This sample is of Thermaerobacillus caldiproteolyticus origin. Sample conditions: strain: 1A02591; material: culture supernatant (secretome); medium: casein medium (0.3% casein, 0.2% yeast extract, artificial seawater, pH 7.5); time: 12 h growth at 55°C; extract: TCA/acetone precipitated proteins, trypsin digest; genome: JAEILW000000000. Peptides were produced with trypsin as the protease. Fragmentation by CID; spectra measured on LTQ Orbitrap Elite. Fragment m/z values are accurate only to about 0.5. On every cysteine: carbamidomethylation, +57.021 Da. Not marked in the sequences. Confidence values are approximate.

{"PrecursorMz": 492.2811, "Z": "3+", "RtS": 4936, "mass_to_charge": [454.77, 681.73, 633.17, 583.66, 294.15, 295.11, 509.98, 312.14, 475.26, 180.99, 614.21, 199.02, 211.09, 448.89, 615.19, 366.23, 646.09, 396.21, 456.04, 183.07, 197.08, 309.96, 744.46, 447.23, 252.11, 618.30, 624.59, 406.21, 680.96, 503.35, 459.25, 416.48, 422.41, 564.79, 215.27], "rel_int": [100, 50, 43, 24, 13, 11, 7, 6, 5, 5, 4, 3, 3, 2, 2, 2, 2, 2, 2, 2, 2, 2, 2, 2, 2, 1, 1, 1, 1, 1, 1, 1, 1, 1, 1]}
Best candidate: IPVFTGELDSLKR
Chance of being right: 99%
Modified residues: none | Chemical formula: C67H111N17O20 | Calculated mass: 1473.8191 Da | Explained intensity: 74% | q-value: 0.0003 | Neutral mass: 1473.821 Da | Residues whose order the peaks leave open: T5-E7, L8-R13
Fragment assignments:
b2	211.09
y6(2+)	366.23
y12(3+)	454.77
y9(2+)	509.98
y10(2+)	583.66
y11(2+)	633.17
y12(2+)	681.73